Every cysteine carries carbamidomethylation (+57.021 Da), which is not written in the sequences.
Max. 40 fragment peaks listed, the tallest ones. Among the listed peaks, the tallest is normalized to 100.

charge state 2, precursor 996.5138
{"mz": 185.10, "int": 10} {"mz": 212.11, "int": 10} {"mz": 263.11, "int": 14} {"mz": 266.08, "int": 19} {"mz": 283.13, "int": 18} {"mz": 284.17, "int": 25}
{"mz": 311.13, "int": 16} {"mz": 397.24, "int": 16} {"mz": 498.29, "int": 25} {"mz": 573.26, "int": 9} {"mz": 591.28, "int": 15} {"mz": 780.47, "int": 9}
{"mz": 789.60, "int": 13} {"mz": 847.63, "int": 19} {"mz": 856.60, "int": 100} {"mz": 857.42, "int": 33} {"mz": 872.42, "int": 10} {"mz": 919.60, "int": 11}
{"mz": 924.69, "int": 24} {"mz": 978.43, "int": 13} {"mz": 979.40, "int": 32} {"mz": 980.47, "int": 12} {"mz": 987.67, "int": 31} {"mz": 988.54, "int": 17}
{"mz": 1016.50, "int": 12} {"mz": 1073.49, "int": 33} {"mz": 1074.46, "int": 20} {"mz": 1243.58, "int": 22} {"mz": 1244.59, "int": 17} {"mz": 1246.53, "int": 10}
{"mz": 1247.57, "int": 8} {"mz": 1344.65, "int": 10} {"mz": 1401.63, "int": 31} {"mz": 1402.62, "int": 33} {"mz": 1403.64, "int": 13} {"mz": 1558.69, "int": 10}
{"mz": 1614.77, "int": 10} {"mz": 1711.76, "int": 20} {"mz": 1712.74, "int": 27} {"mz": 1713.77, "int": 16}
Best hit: GSK[+8.0142]PGGVGTGLGGSSGTETLEK[+8.0142]
Reliability: 99%
Modifications: a heavy SILAC label on K3 and a heavy SILAC label on K22; Calculated monoisotopic mass: 1991.0142 Da; Matched intensity: 68%; Backbone bonds with an ion: 12 of 21; Organism: Homo sapiens; Order not shown by the fragments: G1-S2, G5-V7, G10-L11, G13-S14, S15-E18, E21-K22
Peak annotations: 263.11 b3-18 | 266.08 y2-18 | 284.17 y2 | 397.24 y3 | 498.29 y4 | 573.26 b7-18 | 591.28 b7 | 847.63 y19-18^2 | 856.60 y19^2 | 872.42 y8 | 919.60 b11 or b21^2 | 924.69 y20^2 | 987.67 p-18^2 | 1016.50 y10 | 1073.49 y11 | 1074.46 y11+i | 1243.58 y13 | 1244.59 y13+i | 1246.53 b16-18 | 1344.65 y14 | 1401.63 y15 | 1402.62 y15+i | 1614.77 y18 | 1711.76 y19

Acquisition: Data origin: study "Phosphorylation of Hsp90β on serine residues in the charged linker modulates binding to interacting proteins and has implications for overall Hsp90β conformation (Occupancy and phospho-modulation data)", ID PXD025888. The biological material was derived from Homo sapiens. The data come from Orbitrap Fusion. Low-resolution MS/MS; allow 0.5 m/z on fragment masses.